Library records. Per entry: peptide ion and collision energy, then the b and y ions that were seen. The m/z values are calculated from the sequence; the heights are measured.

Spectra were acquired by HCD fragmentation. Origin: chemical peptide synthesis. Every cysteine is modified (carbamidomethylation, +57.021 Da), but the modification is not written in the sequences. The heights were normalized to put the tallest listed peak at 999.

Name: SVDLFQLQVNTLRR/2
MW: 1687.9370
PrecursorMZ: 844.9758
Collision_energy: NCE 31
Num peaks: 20
175.119 160 y1
187.108 40 b2
302.135 200 b3
415.219 80 b4
500.307 20 y8++
562.287 40 b5
564.336 40 y9++
637.870 60 y10++
659.395 20 y5
690.346 30 b6
694.412 999 y11++
751.926 90 y12++
758.463 30 y6
803.430 40 b7
886.522 30 y7
931.488 10 b8
999.606 40 y8
1127.664 40 y9
1274.733 20 y10
1514.833 70 b13

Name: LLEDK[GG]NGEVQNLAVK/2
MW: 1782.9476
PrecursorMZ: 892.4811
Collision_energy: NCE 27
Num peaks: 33
147.113 270 y1
227.175 360 b2
246.181 330 y2
317.218 529 y3
356.218 140 b3
430.302 160 y4
471.245 130 b4
544.345 330 y5
657.362 240 y11++
672.404 500 y6
677.833 50 b11++
713.383 410 b5
714.876 280 y12++
734.376 70 b12++
769.894 120 b13++
771.472 450 y7
779.397 500 y13++
827.426 280 b6
835.939 410 y14++
884.447 290 b7
900.515 160 y8
957.536 909 y9
1013.490 160 b8
1071.579 999 y10
1112.558 230 b9
1240.617 70 b10
1313.717 250 y11
1354.660 60 b11
1428.744 270 y12
1467.744 100 b12
1538.781 120 b13
1557.787 190 y13
1637.849 90 b14

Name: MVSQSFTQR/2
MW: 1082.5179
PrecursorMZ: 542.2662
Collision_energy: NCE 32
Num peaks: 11
175.119 100 y1
231.116 240 b2
303.178 30 y2
318.148 50 b3
404.225 70 y3
427.212 10 y7++
551.294 100 y4
638.326 360 y5
766.384 120 y6
853.416 999 y7
952.485 110 y8

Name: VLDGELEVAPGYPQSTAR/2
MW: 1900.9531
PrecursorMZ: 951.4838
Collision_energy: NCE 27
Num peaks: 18
213.160 20 b2
328.187 20 b3
434.236 10 y4
514.251 90 b5
627.335 70 b6
659.347 220 y6
756.377 140 b7
822.410 20 y7
855.446 90 b8
879.432 40 y8
926.483 90 b9
976.485 999 y9
1047.522 500 y10
1146.590 200 y11
1243.620 20 b12
1275.633 140 y12
1388.717 90 y13
1689.808 10 y16

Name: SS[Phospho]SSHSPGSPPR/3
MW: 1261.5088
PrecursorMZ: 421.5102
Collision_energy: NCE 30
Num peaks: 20
175.119 120 y1
185.116 120 y3++
228.632 30 y4++
255.038 30 b2
272.172 160 y2
283.584 30 b5++
305.669 509 y6++
327.100 10 b6++
349.185 50 y7++
369.224 490 y3
417.714 80 y8++
456.257 180 y4
461.230 30 y9++
496.179 210 b10++
504.746 70 y10++
513.278 420 y5
588.246 20 y11++
610.331 999 y6
697.363 320 y7
834.422 10 y8

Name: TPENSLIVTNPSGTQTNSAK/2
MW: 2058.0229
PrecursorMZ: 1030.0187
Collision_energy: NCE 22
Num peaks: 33
147.113 30 y1
199.108 20 b2
218.150 30 y2
305.182 40 y3
328.150 30 b3
419.225 50 y4
442.193 80 b4
520.273 60 y5
529.225 100 b5
642.309 250 b6
648.331 40 y6
749.379 30 y7
755.393 519 b7
806.400 80 y8
809.426 10 y16++
854.462 430 b8
893.432 50 y9
930.969 30 y18++
955.509 150 b9
979.495 50 y19++
990.485 999 y10
1069.552 320 b10
1104.528 410 y11
1205.576 649 y12
1253.637 30 b12
1304.644 669 y13
1310.659 10 b13
1417.728 280 y14
1530.812 60 y15
1539.765 20 b15
1617.844 40 y16
1640.813 10 b16
1731.887 20 y17

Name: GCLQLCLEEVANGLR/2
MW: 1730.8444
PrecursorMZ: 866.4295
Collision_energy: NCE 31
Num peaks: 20
175.119 90 y1
218.059 509 b2
288.203 20 y2
331.143 310 b3
345.224 70 y3
444.233 30 y8++
459.202 120 b4
459.267 120 y4
530.305 270 y5
572.286 130 b5
629.373 180 y6
732.317 30 b6
758.416 280 y7
845.401 30 b7
887.458 470 y8
1000.542 440 y9
1160.573 999 y10
1273.657 679 y11
1401.715 200 y12
1514.800 40 y13